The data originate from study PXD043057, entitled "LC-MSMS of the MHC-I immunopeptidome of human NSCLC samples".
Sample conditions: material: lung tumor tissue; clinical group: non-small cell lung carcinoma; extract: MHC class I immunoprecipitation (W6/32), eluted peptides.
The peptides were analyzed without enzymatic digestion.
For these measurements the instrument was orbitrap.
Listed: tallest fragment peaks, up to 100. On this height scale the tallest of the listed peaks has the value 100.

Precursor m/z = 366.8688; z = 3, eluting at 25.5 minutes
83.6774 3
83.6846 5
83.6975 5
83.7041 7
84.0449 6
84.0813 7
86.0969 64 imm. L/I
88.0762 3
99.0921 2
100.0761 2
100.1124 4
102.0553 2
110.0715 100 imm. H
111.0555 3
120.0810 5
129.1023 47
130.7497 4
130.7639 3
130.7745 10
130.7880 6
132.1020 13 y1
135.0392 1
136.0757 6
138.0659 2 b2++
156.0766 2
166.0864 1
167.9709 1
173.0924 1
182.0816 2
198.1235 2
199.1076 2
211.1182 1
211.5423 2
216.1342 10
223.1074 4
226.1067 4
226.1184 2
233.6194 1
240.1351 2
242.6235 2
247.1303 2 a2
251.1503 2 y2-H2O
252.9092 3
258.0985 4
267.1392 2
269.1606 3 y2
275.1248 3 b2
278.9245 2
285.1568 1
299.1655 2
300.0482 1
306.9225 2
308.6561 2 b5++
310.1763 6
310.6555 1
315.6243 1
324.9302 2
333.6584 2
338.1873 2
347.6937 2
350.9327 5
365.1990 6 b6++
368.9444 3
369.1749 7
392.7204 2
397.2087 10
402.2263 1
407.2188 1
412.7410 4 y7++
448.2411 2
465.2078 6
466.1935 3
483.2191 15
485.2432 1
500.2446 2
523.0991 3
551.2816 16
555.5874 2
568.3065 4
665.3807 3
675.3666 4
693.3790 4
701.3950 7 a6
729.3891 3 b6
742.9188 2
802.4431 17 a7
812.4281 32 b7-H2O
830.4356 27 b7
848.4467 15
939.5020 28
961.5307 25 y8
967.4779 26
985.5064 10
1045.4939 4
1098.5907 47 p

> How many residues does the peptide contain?
9 residues in total.

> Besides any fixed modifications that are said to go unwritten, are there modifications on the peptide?
Negative.

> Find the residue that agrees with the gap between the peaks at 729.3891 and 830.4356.
The observed gap, 101.0465, agrees with the residue mass of threonine (T), 101.0477.

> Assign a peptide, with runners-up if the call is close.
HHNRAITHL (confident, 99%)